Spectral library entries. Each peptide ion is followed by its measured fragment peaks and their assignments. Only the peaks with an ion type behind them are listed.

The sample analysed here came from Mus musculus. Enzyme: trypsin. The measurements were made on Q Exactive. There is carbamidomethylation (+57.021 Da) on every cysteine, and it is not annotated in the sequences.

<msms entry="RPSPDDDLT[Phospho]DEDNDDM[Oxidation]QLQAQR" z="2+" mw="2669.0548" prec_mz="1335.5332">
<m_z>175.118 254.161 323.182 341.189 553.272 668.296 783.324 826.451 890.451 941.474 979.442 1005.477 1094.474 1170.549 1234.542 1286.540 1338.538 1414.617 1478.613 1682.632</m_z>
<rel_int>26 545 20 17 214 376 313 219 103 153 171 88 219 189 118 999 153 121 84 102</rel_int>
<assignment>"y_1" "b_2" "b_3-H2O" "b_3" "b_5" "b_6" "b_7" "y_7-CH4SO" "y_7" "y_8-CH4SO" "b_9-H3PO4" "y_8" "b_10-H3PO4" "y_10-CH4SO" "y_10" "prec-H3PO4++" "b_12-H3PO4" "y_12-CH4SO" "y_12" "b_15-H3PO4"</assignment>
</msms>
Conf.: high

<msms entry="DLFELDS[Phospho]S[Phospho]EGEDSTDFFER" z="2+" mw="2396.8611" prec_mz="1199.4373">
<m_z>120.080 175.118 201.123 229.117 249.123 277.117 304.160 376.185 390.201 451.228 477.236 487.216 505.228 598.295 618.312 713.324 814.372 901.394 1016.434 1202.501</m_z>
<rel_int>999 325 482 761 92 861 328 463 223 449 73 52 531 702 82 379 235 554 609 686</rel_int>
<assignment>"F immonium" "y_1" "a_2" "b_2" "int(FE-CO)" "int(FE)" "y_2" "b_3" "int(LFE)" "y_3" "a_4" "b_4-H2O" "b_4" "y_4" "b_5" "y_5" "y_6" "y_7" "y_8" "y_10"</assignment>
</msms>
Conf.: high